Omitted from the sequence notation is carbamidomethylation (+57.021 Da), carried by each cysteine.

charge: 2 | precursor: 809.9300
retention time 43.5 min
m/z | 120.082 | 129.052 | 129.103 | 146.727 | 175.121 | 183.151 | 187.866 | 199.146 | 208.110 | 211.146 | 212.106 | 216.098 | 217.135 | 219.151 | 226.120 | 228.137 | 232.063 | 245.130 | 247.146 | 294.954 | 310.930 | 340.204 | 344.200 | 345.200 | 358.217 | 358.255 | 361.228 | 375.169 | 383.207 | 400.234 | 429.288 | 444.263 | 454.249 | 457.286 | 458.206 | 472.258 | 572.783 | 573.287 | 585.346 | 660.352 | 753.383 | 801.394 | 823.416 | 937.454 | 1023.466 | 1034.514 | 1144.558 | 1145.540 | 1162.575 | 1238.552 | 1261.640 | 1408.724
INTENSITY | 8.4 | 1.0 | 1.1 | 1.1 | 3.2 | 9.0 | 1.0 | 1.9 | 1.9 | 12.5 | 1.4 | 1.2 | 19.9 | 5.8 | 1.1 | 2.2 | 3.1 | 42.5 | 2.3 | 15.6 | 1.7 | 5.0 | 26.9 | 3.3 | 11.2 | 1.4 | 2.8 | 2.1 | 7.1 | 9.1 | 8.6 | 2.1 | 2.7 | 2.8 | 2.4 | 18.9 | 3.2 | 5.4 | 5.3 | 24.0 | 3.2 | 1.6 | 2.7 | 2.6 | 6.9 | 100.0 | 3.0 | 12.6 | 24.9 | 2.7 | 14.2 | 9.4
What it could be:
1. IPFVQPNYPYPQR | firm, 99%
Explained intensity: 86% | Backbone bonds with an ion: 10 of 12 | Source protein: Uncharacterized protein C1orf94 (C1orf94, Q6P1W5) | Protein's organism: Homo sapiens | Order not fixed by the main ion series: P9-Y10, P11-Q12
Assigned peaks: 1034.514 [y8], 245.130 [internal PF], 344.200 [internal PFV], 1162.575 [y9], 660.352 [y5], 217.135 [internal PF-CO], 472.258 [internal PFVQ], 1261.640 [y10], 1145.540 [y9-NH3], 211.146 [b2], 358.217 [b3], 1408.724 [y11], 400.234 [y3], 183.151 [a2], 429.288 [a4], 120.082 [imm(F)], 383.207 [y3-NH3], 219.151 [internal FV-CO], 585.346 [b5], 340.204 [b3-H2O], 175.121 [y1], 753.383 [y12++], 457.286 [b4], 823.416 [y6], 937.454 [y7], 247.146 [internal FV], 228.137 [internal VQ], 375.169 [internal PNY], 212.106 [internal PN], 226.120 [internal QP]

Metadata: The sample analysed here came from Homo sapiens. Acquired with HCD fragmentation.